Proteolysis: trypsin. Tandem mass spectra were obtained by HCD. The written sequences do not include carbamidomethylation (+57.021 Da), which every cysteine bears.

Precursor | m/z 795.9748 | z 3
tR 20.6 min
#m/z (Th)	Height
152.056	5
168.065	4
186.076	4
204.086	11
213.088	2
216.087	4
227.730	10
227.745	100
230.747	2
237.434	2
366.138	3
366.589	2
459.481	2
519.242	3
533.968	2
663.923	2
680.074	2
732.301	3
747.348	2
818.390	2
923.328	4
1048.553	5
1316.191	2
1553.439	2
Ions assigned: y4 (519.242), y6 (747.348), y7 (818.390), y13²⁺ (732.301), b9 (923.328)
Call: QDESSSSSDPDADCSAEVDEQK
ID confidence: 0.60
Runners-up: none of these 0.40
Observed mass: 2384.903 Da